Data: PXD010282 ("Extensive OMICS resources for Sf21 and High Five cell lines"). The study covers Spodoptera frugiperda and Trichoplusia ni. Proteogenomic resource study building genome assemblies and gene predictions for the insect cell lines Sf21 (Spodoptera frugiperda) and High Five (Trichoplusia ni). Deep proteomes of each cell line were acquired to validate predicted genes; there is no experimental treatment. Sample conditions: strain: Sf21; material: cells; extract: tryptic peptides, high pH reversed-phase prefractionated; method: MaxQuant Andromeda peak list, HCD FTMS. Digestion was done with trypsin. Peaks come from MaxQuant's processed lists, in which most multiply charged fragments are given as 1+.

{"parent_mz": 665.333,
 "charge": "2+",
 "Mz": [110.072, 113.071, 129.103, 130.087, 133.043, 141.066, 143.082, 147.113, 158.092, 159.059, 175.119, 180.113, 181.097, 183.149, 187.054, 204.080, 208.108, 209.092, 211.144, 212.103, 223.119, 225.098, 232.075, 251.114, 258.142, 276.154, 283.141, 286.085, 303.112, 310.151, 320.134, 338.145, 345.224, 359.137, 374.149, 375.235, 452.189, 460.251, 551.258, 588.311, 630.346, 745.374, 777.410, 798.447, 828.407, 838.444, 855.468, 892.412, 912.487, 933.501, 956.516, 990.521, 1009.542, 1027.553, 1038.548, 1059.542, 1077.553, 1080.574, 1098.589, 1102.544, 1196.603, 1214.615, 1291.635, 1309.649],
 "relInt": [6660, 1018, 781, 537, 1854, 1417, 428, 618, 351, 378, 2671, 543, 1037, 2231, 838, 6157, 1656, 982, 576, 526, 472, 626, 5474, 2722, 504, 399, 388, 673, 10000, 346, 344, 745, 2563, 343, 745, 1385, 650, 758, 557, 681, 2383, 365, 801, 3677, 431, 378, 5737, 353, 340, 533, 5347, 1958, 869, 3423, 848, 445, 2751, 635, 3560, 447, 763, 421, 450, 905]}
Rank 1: C[Carbamidomethyl]AAATGPLQDAVR, 0.99
PTMs: carbamidomethylation on C1
Calculated mass: 1328.6507 Da
Explained intensity: 58%
Bonds covered: 9 of 12
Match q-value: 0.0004
Observed mass: 1328.651 Da
Peak assignments:
| m/z | ion |
|---|---|
| 133.043 | a1 |
| 143.082 | internal AA |
| 158.092 | y1-NH3 |
| 175.119 | y1 |
| 183.149 | internal PL-CO |
| 204.080 | a2 |
| 211.144 | internal PL |
| 232.075 | b2 |
| 303.112 | b3 |
| 345.224 | y3 |
| 374.149 | b4 |
| 460.251 | y4 |
| 588.311 | y5 |
| 798.447 | y7 |
| 838.444 | y8-NH3 |
| 855.468 | y8 |
| 956.516 | y9 |
| 1009.542 | y10-H2O |
| 1027.553 | y10 |
| 1080.574 | y11-H2O |
| 1098.589 | y11 |